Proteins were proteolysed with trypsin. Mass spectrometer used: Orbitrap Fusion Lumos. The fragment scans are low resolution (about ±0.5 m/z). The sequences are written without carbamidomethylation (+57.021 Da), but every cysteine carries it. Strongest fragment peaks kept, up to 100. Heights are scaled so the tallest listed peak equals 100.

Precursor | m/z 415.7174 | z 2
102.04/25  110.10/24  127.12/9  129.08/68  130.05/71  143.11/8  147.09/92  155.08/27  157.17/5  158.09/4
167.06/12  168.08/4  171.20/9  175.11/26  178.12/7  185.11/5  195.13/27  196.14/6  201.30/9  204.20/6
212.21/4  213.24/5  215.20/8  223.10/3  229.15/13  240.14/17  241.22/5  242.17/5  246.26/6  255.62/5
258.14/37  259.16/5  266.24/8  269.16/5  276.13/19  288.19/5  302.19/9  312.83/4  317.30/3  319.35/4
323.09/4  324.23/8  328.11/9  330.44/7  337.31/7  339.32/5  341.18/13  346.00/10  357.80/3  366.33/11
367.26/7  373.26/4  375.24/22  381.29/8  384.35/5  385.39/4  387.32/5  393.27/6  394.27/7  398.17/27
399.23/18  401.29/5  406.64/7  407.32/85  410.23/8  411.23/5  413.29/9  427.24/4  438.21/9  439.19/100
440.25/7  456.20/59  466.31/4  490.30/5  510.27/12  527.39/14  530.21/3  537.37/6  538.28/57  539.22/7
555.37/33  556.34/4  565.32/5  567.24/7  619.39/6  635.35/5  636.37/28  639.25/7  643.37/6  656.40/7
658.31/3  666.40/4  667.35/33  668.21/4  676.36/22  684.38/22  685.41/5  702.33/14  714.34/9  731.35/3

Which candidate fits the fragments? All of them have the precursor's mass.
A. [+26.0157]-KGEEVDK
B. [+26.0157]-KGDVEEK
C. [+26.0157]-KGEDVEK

C.

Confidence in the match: good
Peak annotations:
127.12: a1
129.08: y1-H2O
130.05: y1-NH3
147.09: y1
155.08: b1
195.13: b2-NH3
212.21: b2
258.14: y2-H2O
276.13: y2
323.09: b3-H2O
324.23: b3-NH3
341.18: b3
375.24: y3
438.21: b4-H2O
439.19: b4-NH3
440.25: b4-NH3 M+1
456.20: b4
490.30: y4
538.28: b5-NH3
539.22: b5-NH3 M+1
555.37: b5
556.34: b5 M+1
619.39: y5
658.31: y6-H2O
666.40: b6-H2O
676.36: y6
684.38: b6
685.41: b6 M+1